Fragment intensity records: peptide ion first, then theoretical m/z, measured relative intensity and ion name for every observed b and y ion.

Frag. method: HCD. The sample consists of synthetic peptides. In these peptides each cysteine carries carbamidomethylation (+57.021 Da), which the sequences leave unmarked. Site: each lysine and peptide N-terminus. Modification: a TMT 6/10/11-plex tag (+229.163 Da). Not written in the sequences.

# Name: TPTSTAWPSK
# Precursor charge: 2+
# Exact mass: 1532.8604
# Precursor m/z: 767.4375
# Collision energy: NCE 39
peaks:
m/z: 331.218; Int: 0.530 b1 / m/z: 376.276; Int: 0.220 y1 / m/z: 463.308; Int: 0.070 y2 / m/z: 529.318; Int: 0.040 b3 /
m/z: 560.361; Int: 1.000 y3 / m/z: 717.398; Int: 0.120 b5 / m/z: 746.440; Int: 0.210 y4 / m/z: 788.435; Int: 0.220 b6 /
m/z: 817.477; Int: 0.060 y5 / m/z: 918.525; Int: 0.030 y6 / m/z: 974.514; Int: 0.100 b7 / m/z: 1005.557; Int: 0.030 y7 /
m/z: 1106.604; Int: 0.010 y8 / m/z: 1203.657; Int: 0.100 y9

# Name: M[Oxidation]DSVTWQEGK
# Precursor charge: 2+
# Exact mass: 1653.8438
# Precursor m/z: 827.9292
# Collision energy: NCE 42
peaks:
m/z: 376.276; Int: 0.360 y1 / m/z: 377.206; Int: 0.050 b1 / m/z: 433.297; Int: 1.000 y2 / m/z: 492.233; Int: 0.100 b2 /
m/z: 562.340; Int: 0.440 y3 / m/z: 579.265; Int: 0.070 b3 / m/z: 678.333; Int: 0.030 b4 / m/z: 690.398; Int: 0.290 y4 /
m/z: 779.381; Int: 0.030 b5 / m/z: 876.478; Int: 0.250 y5 / m/z: 977.525; Int: 0.150 y6 / m/z: 1076.594; Int: 0.050 y7 /
m/z: 1163.626; Int: 0.060 y8 / m/z: 1278.653; Int: 0.030 y9

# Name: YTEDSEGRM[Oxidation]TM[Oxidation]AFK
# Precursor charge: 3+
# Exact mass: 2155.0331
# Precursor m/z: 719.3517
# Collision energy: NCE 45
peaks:
m/z: 262.176; Int: 0.010 y2(2+) / m/z: 376.276; Int: 0.690 y1 / m/z: 393.234; Int: 0.540 b1 / m/z: 494.281; Int: 0.260 b2 /
m/z: 523.344; Int: 0.510 y2 / m/z: 584.278; Int: 0.170 b8(2+) / m/z: 594.381; Int: 0.450 y3 / m/z: 623.324; Int: 0.320 b3 /
m/z: 738.351; Int: 1.000 b4 / m/z: 741.417; Int: 0.060 y4 / m/z: 825.383; Int: 0.310 b5 / m/z: 842.464; Int: 0.020 y5 /
m/z: 954.425; Int: 0.280 b6 / m/z: 1011.447; Int: 0.250 b7 / m/z: 1167.548; Int: 0.040 b8

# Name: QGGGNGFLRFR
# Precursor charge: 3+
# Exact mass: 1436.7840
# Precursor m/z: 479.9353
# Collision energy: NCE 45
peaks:
m/z: 120.081; Int: 1.000 F immonium / m/z: 175.119; Int: 0.600 y1 / m/z: 296.190; Int: 0.020 y4(2+) / m/z: 322.187; Int: 0.310 y2 /
m/z: 358.229; Int: 0.330 b1 / m/z: 398.235; Int: 0.050 y6(2+) / m/z: 415.250; Int: 0.270 b2 / m/z: 455.256; Int: 0.070 y7(2+) /
m/z: 472.272; Int: 0.370 b3 / m/z: 478.288; Int: 0.010 y3 / m/z: 512.278; Int: 0.050 y9(2+) / m/z: 529.293; Int: 0.400 b4 /
m/z: 540.789; Int: 0.040 y10(2+) / m/z: 591.373; Int: 0.020 y4 / m/z: 643.336; Int: 0.180 b5 / m/z: 700.358; Int: 0.180 b6 /
m/z: 795.462; Int: 0.020 y6 / m/z: 847.426; Int: 0.040 b7 / m/z: 960.510; Int: 0.020 b8 / m/z: 1080.570; Int: 0.040 y10

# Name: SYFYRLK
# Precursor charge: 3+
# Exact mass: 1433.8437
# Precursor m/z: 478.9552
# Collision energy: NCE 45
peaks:
m/z: 317.202; Int: 0.710 b1 / m/z: 323.234; Int: 0.020 y3(2+) / m/z: 376.276; Int: 0.700 y1 / m/z: 404.766; Int: 0.030 y4(2+) /
m/z: 473.753; Int: 0.060 b5(2+) / m/z: 478.300; Int: 0.060 y5(2+) / m/z: 480.266; Int: 1.000 b2 / m/z: 489.360; Int: 0.500 y2 /
m/z: 559.832; Int: 0.030 y6(2+) / m/z: 627.334; Int: 0.540 b3 / m/z: 790.397; Int: 0.140 b4 / m/z: 946.498; Int: 0.010 b5